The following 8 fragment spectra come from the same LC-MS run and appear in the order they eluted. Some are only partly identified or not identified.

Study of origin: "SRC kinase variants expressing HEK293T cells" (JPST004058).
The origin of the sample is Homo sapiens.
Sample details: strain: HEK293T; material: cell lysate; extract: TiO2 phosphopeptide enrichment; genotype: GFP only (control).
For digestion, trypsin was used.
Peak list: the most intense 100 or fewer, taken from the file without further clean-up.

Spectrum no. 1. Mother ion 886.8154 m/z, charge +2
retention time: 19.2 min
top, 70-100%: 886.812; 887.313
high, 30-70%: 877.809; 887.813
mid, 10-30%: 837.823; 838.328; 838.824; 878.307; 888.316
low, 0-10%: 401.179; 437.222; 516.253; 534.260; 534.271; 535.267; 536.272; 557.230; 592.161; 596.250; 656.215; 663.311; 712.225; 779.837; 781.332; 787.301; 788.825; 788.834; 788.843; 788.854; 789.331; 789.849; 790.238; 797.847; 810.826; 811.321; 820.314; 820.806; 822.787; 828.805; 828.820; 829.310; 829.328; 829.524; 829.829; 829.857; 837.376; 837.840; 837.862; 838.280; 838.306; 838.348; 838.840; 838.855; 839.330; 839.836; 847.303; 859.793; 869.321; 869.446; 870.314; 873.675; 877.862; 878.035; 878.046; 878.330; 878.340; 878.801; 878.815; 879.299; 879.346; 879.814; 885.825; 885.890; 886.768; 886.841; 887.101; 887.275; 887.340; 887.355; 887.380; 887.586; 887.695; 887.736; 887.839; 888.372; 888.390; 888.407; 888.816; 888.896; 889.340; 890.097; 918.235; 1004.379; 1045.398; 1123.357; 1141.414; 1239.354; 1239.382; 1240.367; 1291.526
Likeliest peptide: ERS[Phospho]DSGGS[Phospho]SSEPFDR
Est. probability: 55%
Other possibilities: ERSDS[Phospho]GGS[Phospho]SSEPFDR (40%)
Organism: Homo sapiens
Fragment matches, taking the likeliest candidate: parent^2 886.812, parent-H2O^2 877.809, parent-H3PO4^2 837.823, y7 837.376, y4 534.271, b8-H3PO4 838.280, b11 1239.354, b11 iso1 1240.367, b5-H3PO4 557.230, y4-H2O 516.253, b6 712.225, b8-H2O 918.235, y3 437.222, y8 1004.379, y5 663.311

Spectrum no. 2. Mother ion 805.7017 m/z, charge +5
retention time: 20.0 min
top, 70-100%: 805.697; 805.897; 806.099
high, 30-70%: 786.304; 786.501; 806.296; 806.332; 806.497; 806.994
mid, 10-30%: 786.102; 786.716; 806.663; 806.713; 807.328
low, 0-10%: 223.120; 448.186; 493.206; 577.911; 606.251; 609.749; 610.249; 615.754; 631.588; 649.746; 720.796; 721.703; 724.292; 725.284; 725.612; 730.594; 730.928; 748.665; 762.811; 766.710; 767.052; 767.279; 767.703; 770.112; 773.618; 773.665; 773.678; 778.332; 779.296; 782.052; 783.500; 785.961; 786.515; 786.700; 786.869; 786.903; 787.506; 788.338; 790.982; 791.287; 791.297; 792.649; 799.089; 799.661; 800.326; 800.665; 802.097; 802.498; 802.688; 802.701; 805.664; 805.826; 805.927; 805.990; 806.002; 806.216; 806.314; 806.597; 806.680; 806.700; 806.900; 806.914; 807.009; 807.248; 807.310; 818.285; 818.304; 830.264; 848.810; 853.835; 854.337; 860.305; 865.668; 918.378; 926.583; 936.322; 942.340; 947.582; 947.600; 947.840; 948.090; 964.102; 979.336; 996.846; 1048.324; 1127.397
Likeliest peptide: [Gln->pyro-Glu]-QKPES[Phospho]DDDS[Phospho]DRENKGEDTEMQNDSFHSDSHMDR
Est. probability: 80%
Other possibilities: [Gln->pyro-Glu]-QKPES[Phospho]DDDSDRENKGEDT[Phospho]EMQNDSFHSDSHMDR (5%)
Organism: Homo sapiens
Fragment matches, taking the likeliest candidate: parent^5 iso1 805.897, parent^5 805.697, parent-H3PO4^5 iso2 786.501, parent-H3PO4^5 iso1 786.304, parent-H3PO4^5 786.102, b18^3 730.594, y14^2 853.835, y14^2 iso1 854.337, b23^3 936.322, y12^2 724.292, parent-H3PO4^5 iso3 786.700, parent-H2O^5 802.097, b19^3 773.618, y10^2 609.749, b18^3 iso1 730.928, y10^2 iso1 610.249, y13-H2O^2 779.296, b13^2 830.264, b28^3 1127.397

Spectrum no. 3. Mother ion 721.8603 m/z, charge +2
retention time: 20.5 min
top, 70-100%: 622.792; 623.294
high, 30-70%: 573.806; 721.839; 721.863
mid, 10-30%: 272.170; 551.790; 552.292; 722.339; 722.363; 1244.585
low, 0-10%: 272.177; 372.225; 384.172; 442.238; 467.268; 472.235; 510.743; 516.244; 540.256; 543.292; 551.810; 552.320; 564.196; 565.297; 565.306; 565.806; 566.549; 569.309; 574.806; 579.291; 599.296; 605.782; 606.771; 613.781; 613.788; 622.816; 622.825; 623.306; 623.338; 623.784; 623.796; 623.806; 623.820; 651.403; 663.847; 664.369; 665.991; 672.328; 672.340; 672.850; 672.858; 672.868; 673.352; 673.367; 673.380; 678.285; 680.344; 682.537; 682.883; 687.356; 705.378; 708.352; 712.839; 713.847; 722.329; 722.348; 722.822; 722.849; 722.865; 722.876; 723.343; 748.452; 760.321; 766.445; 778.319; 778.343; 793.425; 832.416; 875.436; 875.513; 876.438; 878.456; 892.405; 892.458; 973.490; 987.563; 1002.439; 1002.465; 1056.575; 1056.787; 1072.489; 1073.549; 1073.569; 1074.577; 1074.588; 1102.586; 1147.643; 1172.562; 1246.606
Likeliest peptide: VVPQQITHTS[Phospho]PR
Est. probability: 90%
Other possibilities: VVPQQITHT[Phospho]SPR (10%)
Calculated monoisotopic mass: 1441.7079 Da; Error: -1.3 ppm; Backbone bonds with an ion: 6 of 11; Organism: Homo sapiens; Residues the ladder does not order: P3-Q5, H8-S10, P11-R12
Fragment matches, taking the likeliest candidate: y10^2 622.792, y10^2 iso1 623.294, parent^2 721.863, y10-H3PO4^2 573.806, y2 272.170, y10 1244.585, y8-NH3 1002.439, y6 778.319, parent-H3PO4^2 iso1 673.367, y11^2 672.328, parent-H3PO4^2 672.868, y11-H3PO4^2 623.338, y10-H2O^2 613.788, y4-H3PO4 442.238, y5-H3PO4 579.291, y7-H3PO4 793.425, b5 552.320, y6-H3PO4 680.344, b10-H3PO4 1073.569, y6-H2O 760.321, b7 766.445

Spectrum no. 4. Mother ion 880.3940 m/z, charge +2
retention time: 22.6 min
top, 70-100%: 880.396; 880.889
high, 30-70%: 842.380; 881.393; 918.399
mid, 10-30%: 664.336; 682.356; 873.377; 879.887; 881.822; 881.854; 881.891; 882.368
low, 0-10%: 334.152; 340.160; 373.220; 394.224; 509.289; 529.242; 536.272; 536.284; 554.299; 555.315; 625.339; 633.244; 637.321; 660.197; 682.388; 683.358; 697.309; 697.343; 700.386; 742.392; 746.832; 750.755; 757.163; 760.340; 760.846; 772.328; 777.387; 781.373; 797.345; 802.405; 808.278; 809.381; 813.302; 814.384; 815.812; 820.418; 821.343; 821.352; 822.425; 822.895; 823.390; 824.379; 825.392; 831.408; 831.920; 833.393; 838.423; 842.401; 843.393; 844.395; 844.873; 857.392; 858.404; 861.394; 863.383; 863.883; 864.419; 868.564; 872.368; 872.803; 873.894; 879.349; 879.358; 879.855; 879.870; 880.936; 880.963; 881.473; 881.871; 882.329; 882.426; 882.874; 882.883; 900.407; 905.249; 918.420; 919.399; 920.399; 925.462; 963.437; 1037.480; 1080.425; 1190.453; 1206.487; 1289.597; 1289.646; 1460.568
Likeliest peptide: AGGGPTLQC[Carbamidomethyl]PPPSS[Phospho]PEK
Est. probability: 70%
Other possibilities: AGGGPTLQC[Carbamidomethyl]PPPS[Phospho]SPEK (20%)
Organism: Homo sapiens
Fragment matches, taking the likeliest candidate: parent^2 880.396, b9 842.380, y8 918.399, b8 682.356, b8-H2O 664.336, y7 821.343, b8 iso1 683.358, a9 814.384, b5 340.160, y16^2 844.873, b7-H2O 536.284, parent-H3PO4^2 831.408, y8 iso1 919.399, b14-H3PO4 1289.597, y10 1206.487, y8-H3PO4 820.418, b9-H2O 824.379, b7 554.299

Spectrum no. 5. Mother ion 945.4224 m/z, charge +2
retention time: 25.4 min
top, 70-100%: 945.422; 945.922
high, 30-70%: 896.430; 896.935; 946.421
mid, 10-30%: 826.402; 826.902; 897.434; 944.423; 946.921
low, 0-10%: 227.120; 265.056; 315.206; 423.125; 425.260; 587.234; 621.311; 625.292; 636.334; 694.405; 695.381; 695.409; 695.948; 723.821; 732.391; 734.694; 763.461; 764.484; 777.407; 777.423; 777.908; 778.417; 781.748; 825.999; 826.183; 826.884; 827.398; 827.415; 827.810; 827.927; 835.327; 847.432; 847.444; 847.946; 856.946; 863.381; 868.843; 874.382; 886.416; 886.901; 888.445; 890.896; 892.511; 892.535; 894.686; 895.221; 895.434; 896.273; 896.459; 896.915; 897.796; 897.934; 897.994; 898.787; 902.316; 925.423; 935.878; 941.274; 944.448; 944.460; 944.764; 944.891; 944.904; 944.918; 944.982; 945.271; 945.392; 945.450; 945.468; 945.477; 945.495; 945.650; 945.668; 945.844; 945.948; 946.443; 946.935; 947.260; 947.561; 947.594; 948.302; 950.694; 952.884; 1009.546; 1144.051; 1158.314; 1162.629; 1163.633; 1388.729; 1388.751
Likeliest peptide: AS[Phospho]PSPQPSS[Phospho]QPLQIHR
Est. probability: 40%
Other possibilities: AS[Phospho]PSPQPS[Phospho]SQPLQIHR (25%); AS[Phospho]PS[Phospho]PQPSSQPLQIHR (20%)
Organism: Homo sapiens
Fragment matches, taking the likeliest candidate: parent^2 945.422, parent-H3PO4^2 896.430, parent-H3PO4^2 iso1 896.935, parent-H3PO4^2 iso2 897.434, y14^2 iso1 826.902, y14^2 826.402, parent-H3PO4^2 iso3 897.934, y14^2 iso2 827.398, b4 423.125, y6 763.461, y14-H3PO4^2 iso1 777.908, y3 425.260, y14-H3PO4^2 777.407

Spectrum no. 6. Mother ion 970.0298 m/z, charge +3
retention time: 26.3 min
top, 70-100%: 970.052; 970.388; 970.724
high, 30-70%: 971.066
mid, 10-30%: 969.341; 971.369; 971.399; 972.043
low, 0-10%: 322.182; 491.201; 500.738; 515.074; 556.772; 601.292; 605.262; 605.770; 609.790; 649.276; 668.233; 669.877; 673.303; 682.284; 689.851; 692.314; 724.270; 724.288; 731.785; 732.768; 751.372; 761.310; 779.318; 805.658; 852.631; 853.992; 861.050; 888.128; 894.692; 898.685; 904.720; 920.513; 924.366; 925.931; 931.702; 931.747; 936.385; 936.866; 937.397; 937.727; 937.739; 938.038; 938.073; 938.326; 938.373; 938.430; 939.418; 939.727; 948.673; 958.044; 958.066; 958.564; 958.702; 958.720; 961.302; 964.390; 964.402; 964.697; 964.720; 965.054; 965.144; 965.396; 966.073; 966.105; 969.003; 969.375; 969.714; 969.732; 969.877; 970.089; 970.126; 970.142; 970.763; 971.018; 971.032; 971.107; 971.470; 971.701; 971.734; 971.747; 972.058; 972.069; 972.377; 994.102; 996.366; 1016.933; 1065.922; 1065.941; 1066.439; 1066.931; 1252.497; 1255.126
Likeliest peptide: C[Carbamidomethyl]TLPEHES[Phospho]PSQDIS[Phospho]DAC[Carbamidomethyl]EAESTER
Est. probability: 70%
Other possibilities: C[Carbamidomethyl]T[Phospho]LPEHESPSQDIS[Phospho]DAC[Carbamidomethyl]EAESTER (10%); C[Carbamidomethyl]TLPEHES[Phospho]PS[Phospho]QDISDAC[Carbamidomethyl]EAESTER (5%)
Organism: Homo sapiens
Fragment matches, taking the likeliest candidate: y12^2 724.270, b8-H3PO4 936.385, y6 692.314, y8^2 491.201, b12-H3PO4^2 682.284

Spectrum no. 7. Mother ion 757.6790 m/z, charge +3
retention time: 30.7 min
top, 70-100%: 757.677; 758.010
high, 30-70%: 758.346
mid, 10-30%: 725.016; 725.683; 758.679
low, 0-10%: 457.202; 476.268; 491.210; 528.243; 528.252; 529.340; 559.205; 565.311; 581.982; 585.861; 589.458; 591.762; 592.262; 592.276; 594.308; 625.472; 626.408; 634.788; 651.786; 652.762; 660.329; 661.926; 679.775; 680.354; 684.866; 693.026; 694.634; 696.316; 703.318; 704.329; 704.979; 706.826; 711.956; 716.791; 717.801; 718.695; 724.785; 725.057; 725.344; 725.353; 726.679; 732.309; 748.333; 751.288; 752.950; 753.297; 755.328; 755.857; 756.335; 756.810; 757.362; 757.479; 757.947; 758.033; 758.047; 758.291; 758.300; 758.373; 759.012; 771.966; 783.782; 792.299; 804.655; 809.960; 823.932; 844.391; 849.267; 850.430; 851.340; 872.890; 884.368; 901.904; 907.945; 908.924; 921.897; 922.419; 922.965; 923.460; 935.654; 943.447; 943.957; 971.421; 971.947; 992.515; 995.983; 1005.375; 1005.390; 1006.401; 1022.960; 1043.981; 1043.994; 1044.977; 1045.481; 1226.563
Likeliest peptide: SPSGGAAGPLLT[Phospho]PSQS[Phospho]LDGSRR
Est. probability: 25%
Other possibilities: SPSGGAAGPLLT[Phospho]PSQSLDGS[Phospho]RR (25%); SPSGGAAGPLLT[Phospho]PS[Phospho]QSLDGSRR (20%); SPSGGAAGPLLTPSQS[Phospho]LDGS[Phospho]RR (5%)
Fragment matches, taking the likeliest candidate: parent^3 iso1 758.010, parent^3 757.677, parent-H3PO4^3 725.016, parent-H3PO4^3 iso2 725.683, parent-H3PO4^3 iso1 725.353, b6 457.202, y10^2 591.762, parent-H3PO4^3 iso1 725.344, y20^3 696.316, y17^2 943.447, y17^2 iso1 943.957, y10^2 iso1 592.262, b7 528.243, y18^2 971.947, y18-H3PO4^2 922.965, y20^2 1043.981, y18-H3PO4^2 iso1 923.460, y8-NH3^2 491.210

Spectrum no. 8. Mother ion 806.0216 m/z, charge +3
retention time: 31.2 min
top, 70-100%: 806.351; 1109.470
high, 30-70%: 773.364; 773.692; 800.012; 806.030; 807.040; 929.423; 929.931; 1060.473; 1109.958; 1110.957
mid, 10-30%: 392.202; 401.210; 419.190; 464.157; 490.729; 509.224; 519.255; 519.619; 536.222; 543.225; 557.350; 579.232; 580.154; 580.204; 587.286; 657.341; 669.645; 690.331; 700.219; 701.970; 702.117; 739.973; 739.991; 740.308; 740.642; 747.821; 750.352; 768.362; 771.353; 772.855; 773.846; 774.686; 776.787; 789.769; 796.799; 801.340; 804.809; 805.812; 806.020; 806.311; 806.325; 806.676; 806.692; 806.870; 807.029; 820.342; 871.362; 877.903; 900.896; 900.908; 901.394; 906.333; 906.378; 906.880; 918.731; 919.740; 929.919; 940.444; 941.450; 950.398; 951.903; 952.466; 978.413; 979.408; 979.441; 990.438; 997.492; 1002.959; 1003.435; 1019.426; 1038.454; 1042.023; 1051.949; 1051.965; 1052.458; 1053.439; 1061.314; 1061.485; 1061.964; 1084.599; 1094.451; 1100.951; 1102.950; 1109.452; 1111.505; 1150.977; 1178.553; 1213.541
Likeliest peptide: VVDFGSATYDDEHHS[Phospho]TLVSTR
Est. probability: 65%
Other possibilities: VVDFGSATYDDEHHST[Phospho]LVSTR (15%); VVDFGSATYDDEHHSTLVS[Phospho]TR (5%)
Fragment matches, taking the likeliest candidate: y19-H3PO4^2 1060.473, parent-H3PO4^3 773.364, y17-H3PO4^2 929.423, parent-H2O^3 800.012, parent-H3PO4^3 iso1 773.692, y17-H3PO4^2 iso1 929.931, y13-H3PO4^2 771.353, y5-H2O 557.350, y19^3 iso1 740.308, y19^3 739.973, y19-NH3^2 1100.951, y18-H3PO4^2 1002.959, y8^2 490.729, parent^3 806.020, y15^2 906.378, y15^2 iso1 906.880, b9 940.444, y13^2 820.342, y17^2 978.413, b9 iso1 941.450, y16-H3PO4^2 900.908, y18^2 iso1 1052.458, y17-H3PO4^2 iso1 929.919, b6-H2O 587.286, y19^3 iso2 740.642, VDFG internal 419.190, y19^2 1109.452, y18^2 1051.949